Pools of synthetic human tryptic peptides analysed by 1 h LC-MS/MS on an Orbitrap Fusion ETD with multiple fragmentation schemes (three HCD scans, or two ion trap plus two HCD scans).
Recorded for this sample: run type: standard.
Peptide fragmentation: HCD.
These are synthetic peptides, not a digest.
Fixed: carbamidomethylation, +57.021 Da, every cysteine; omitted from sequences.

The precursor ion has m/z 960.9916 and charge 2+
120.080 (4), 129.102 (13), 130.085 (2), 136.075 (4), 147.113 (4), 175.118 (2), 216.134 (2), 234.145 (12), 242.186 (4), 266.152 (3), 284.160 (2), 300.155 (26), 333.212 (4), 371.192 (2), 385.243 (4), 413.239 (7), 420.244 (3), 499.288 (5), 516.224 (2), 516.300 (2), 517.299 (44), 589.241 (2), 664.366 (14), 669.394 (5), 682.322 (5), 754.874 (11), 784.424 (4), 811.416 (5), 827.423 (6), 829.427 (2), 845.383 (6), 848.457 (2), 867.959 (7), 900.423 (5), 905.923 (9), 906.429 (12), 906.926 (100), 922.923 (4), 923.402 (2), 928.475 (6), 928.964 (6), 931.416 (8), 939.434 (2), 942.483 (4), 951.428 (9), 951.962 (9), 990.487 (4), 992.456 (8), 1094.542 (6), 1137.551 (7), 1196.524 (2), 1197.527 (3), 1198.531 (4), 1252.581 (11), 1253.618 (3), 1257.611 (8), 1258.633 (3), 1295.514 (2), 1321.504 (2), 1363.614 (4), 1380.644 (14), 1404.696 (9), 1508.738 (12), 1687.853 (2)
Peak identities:
120.080: imm F
129.102: y1-H2O
130.085: y1-NH3
136.075: imm Y
147.113: y1
216.134: y2-H2O
234.145: y2
242.186: internal-IK
266.152: internal-PSV-H2O
284.160: internal-PSV
300.155: b3
333.212: y3
371.192: internal-PSVS
385.243: a4
413.239: b4
420.244: y4
499.288: y5-H2O
517.299: y5
664.366: y6
669.394: b6
682.322: y11-NH3++
754.874: y12++
784.424: b7
811.416: y13++
827.423: y7
867.959: y14++
990.487: y8
1094.542: b9
1137.551: y9
1252.581: y10
1257.611: b10
1363.614: y11-NH3
1380.644: y11
1404.696: b11
1508.738: y12
1687.853: b14
Candidate peptides:
1. ADLIKQDFYYFPSVSK, 0.99
PTMs: none
Molecular formula: C92H133N19O26
Monoisotopic mass: 1919.9669 Da
Share of listed intensity explained: 56%
Backbone bonds with an ion: 14 of 15
Neutral mass: 1919.969 Da
Order taken from the database: A1-D2